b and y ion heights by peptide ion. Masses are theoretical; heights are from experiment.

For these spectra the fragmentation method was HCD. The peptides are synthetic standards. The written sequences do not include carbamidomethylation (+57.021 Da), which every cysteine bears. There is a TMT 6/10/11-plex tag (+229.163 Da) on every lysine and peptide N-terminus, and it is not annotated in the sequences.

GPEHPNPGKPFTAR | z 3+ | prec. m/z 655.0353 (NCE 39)
175.119 366 y1
246.156 49 y2
287.192 268 b1
325.677 317 b4++
347.204 24 y3
374.203 49 b5++
431.224 317 b6++
508.262 24 b8++
513.287 1000 b3
551.832 634 y8++
591.325 390 y5
608.854 122 y9++
650.346 1000 b4
657.380 1000 y10++
686.891 146 b9++
725.909 98 y11++
808.951 24 b11++
838.957 73 y13++
859.475 24 b12++
861.442 146 b6
894.994 171 b13++
948.583 49 y6
1005.604 49 y7
1102.657 488 y8
1216.700 98 y9
1313.753 293 y10

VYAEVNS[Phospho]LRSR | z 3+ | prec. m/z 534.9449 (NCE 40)
175.119 870 y1
209.630 50 y3++
262.151 230 y2
266.172 260 y4++
329.239 450 b1
492.302 590 b2
563.339 720 b3
692.382 1000 b4
791.450 80 b5
905.493 50 b6

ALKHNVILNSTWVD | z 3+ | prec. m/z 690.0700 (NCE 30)
233.113 539 y2
301.207 38 b1
386.278 19 b3++
414.291 19 b2
419.193 96 y3
454.808 77 b4++
511.829 173 b5++
561.363 615 b6++
617.905 923 b7++
674.447 692 b8++
731.469 654 b9++
771.549 19 b3
774.985 404 b10++
825.509 1000 b11++
918.548 173 b12++

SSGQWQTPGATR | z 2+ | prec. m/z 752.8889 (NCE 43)
175.119 780 y1
276.167 120 y2
317.202 420 b1
347.204 60 y3
365.696 110 y7++
404.234 260 b2
461.256 310 b3
501.278 620 y5
589.314 1000 b4
602.326 120 y6
730.384 110 y7
775.394 260 b5
903.452 240 b6
916.464 80 y8
1004.500 70 b7
1044.522 20 y9
1101.544 50 y10
1158.574 10 b9
1188.576 60 y11
1330.659 30 b11